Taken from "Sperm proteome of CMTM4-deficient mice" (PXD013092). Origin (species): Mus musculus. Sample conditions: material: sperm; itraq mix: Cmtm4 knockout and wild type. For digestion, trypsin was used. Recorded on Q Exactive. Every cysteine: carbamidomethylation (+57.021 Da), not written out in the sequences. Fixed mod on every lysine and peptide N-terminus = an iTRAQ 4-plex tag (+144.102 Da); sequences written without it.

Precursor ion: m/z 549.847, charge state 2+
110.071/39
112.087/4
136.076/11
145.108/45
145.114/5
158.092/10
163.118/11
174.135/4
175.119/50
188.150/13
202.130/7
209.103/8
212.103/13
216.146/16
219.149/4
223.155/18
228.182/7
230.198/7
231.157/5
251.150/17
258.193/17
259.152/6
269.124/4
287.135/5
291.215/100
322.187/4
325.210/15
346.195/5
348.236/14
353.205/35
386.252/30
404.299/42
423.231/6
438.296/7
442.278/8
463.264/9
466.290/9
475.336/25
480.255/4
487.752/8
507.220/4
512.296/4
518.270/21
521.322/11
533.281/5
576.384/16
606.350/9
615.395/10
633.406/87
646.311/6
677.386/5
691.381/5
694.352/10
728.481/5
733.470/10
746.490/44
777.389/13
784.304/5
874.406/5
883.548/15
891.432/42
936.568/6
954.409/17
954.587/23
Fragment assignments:
- 291.215: y_1 +K
- 404.299: y_2 +L
- 475.336: y_3 +A
- 576.384: y_4 +T
- 633.406: y_5 +G
- 746.490: y_6 +L
- 883.548: y_7 +H
- 442.278: y_7(2+)
- 216.146: b_1 +A
- 353.205: b_2 +H
- 466.290: b_3 +L
- 615.395: y_5-18
- 728.481: y_6-18
- 606.350: b_5-18
- 677.386: b_6-18
- 188.150: a_1
- 325.210: a_2
- 438.296: a_3
- 223.155: internal HL-28
- 251.150: internal HL
- 110.071: imm(H)
- 145.108: whole tag
ID: AHLGTALK [firm]
Formula: C44[13C]6H87N13[15N]2O12
Monoisotopic mass: 1097.6801 Da
Explained intensity: 57%
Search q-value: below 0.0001
Species: Mus musculus
Precursor neutral mass: 1097.679 Da
Residues whose order the peaks leave open: none